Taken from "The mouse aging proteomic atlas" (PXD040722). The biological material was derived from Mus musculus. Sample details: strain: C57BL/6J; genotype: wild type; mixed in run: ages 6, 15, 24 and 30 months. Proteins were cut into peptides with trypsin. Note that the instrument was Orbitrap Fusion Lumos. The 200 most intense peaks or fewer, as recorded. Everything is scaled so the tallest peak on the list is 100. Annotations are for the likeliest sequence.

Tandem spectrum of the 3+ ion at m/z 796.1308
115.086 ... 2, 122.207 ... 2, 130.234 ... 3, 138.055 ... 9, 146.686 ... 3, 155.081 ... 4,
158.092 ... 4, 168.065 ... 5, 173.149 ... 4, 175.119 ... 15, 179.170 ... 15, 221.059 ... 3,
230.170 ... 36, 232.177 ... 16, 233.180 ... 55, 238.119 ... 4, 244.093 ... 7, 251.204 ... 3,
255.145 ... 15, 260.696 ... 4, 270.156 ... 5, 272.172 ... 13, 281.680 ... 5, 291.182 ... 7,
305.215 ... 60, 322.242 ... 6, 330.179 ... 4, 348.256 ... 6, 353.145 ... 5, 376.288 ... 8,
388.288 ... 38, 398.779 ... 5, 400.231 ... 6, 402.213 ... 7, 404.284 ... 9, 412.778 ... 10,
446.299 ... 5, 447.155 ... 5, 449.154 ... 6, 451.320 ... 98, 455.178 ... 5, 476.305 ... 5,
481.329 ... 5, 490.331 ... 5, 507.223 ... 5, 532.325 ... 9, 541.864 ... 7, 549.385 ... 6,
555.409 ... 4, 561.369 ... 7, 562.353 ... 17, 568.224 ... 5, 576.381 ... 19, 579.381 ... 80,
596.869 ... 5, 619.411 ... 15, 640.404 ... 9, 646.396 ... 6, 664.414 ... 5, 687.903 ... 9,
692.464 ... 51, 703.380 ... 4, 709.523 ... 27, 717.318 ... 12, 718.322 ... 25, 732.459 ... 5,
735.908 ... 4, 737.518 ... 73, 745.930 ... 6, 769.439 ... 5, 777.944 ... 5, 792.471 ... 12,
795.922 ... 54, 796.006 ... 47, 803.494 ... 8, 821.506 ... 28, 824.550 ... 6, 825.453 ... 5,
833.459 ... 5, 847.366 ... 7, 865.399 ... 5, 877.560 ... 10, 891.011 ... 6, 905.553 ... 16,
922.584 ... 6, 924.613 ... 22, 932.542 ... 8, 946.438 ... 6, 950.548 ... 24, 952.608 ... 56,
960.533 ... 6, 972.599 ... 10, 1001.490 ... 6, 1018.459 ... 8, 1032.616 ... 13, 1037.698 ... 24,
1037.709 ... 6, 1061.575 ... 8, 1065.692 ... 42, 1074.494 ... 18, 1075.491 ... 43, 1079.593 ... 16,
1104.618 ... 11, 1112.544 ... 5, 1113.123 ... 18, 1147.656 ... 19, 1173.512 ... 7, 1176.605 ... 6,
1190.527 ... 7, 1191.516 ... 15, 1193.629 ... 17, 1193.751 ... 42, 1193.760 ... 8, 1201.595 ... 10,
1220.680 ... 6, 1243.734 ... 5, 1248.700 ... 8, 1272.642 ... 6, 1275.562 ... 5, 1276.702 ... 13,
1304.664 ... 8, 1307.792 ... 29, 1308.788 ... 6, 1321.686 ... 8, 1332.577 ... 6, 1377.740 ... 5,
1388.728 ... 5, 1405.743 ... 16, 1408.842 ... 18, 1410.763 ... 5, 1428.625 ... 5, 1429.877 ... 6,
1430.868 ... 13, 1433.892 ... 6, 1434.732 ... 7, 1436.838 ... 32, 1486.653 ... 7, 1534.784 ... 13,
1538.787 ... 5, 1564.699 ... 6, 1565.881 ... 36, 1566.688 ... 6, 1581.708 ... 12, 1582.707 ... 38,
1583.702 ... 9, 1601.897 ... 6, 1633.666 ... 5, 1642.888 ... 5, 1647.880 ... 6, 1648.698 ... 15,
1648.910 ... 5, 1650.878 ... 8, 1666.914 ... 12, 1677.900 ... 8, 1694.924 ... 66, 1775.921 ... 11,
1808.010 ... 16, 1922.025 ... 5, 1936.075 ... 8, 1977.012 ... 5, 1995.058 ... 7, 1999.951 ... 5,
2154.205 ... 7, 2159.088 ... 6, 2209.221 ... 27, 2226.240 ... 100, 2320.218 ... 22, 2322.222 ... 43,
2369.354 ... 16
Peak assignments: {"451.32": "y1", "579.38": "y2", "692.46": "y3", "821.51": "y4", "950.55": "y5", "1079.59": "y6", "1193.63": "y7", "1321.69": "y8", "737.52": "b1", "824.55": "b2", "412.78": "b2²⁺", "952.61": "b3", "1065.69": "b4", "1193.75": "b5", "1307.79": "b6", "1436.84": "b7", "1565.88": "b8", "1694.92": "b9", "1808.01": "b10", "1936.08": "b11", "561.37": "y2-H2O", "562.35": "y2-NH3", "281.68": "y2-NH3²⁺", "803.49": "y4-H2O", "932.54": "y5-H2O", "1061.58": "y6-H2O", "1176.61": "y7-NH3", "1304.66": "y8-NH3", "1677.90": "b9-NH3", "709.52": "a1", "924.61": "a3", "1037.70": "a4", "1408.84": "a7", "244.09": "int(NE)", "305.22": "tag ion", "1308.79": "b6 13C"}
Top candidate: [TMTpro]-K[TMTpro]SQLQNEEELQK[TMTpro]
Confidence: 0.99
Modifications: a TMTpro tag on the N-terminus, a TMTpro tag on K1 and a TMTpro tag on K12; Calculated monoisotopic mass: 2385.3685 Da; Error: +0.9 ppm; Matched intensity: 40%; Protein match: Cytochrome P450 4A14 (Cyp4a14, O35728); Organism: Mus musculus; Observed mass: 2385.371 Da; Order not fixed by the main ion series: none